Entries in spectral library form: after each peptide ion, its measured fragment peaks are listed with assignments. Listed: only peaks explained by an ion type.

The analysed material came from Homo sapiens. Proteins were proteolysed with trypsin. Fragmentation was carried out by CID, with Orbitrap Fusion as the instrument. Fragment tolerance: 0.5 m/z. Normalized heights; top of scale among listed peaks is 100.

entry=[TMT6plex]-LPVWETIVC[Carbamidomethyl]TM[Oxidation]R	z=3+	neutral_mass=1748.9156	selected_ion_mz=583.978
# mass/charge  rel. int.  assignment
322.1  4  y2
341.7  6  y5++
398.2  2  y6++
423.2  8  y3
448.7  2  y7++
469.3  17  b6-H2O++
478.4  15  b6++
513.2  3  y8++
525.9  100  b7-H2O++
534.9  44  b7++
539.3  3  b3
566.3  5  y4-NH3
578.1  58  p-H2O+++
682.3  71  y5
683.3  10  y5 M+1
715.0  4  b10++
725.5  5  b4
795.4  6  y6
896.4  8  y7
937.6  9  b6-H2O
938.6  3  b6-H2O M+1
955.6  8  b6
1068.6  6  b7
Confidence in the match: very high, 99%

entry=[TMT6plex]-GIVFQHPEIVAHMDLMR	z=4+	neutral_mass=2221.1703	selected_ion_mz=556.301
# mass/charge  rel. int.  assignment
419.3  15  y3
456.3  27  b6++
499.4  19  b3
520.1  37  b12+++
534.3  25  y4
543.5  12  y9++
626.1  14  b9++
646.3  13  b4 or y16+++
656.5  100  y11++
665.3  38  y5
666.3  16  y5 M+1
675.5  22  b10++
711.1  71  b11++
774.5  33  b5
775.5  13  b5 M+1
779.6  13  b12++
802.4  12  y6
Confidence in the match: very high, 99%